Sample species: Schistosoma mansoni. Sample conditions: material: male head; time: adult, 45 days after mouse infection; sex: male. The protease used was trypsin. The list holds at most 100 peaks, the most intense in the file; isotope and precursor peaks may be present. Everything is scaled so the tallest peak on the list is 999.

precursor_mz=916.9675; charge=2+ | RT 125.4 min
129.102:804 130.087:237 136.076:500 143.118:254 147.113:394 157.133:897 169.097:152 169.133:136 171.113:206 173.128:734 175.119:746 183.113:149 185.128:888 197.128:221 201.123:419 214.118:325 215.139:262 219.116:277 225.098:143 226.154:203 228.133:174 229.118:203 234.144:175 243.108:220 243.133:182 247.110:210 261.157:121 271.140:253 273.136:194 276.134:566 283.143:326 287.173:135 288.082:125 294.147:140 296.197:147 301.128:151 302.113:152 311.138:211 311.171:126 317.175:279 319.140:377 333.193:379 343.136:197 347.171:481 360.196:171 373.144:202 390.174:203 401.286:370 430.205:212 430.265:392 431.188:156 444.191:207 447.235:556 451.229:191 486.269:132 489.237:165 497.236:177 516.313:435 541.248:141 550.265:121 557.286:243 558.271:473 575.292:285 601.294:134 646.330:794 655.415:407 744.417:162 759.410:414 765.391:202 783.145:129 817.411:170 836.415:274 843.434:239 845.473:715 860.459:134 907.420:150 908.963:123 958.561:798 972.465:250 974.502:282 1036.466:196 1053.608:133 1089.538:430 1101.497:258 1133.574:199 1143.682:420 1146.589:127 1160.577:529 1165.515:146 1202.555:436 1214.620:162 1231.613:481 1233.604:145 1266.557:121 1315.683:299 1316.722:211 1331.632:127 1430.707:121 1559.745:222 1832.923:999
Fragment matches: 147.113 = y1, 333.193 = y2, 447.235 = y3, 575.292 = y4, 646.330 = y5, 759.410 = y6, 860.459 = y7, 974.502 = y8, 1089.538 = y9, 1160.577 = y10, 1231.613 = y11, 185.128 = b2, 129.102 = y1-18, 130.087 = y1-17, 430.205 = y3-17, 557.286 = y4-18, 558.271 = y4-17, 843.434 = y7-17, 157.133 = a2, 1832.923 = prec, 271.140 = int. VNG, 276.134 = int. GFA, 319.140 = int. NGF, 347.171 = int. GFAA, 390.174 = int. NGFA
Candidate: AIVNGFAADNTLAQNWK, high, 99%
PTMs: none | Chemical formula: C82H125N23O25 | Calculated mass: 1831.9217 Da | Precursor mass error: -0.7 ppm | Protein's organism: Schistosoma mansoni | Measured neutral mass: 1831.920 Da | Residues whose order the peaks leave open: A1-I2, V3-F6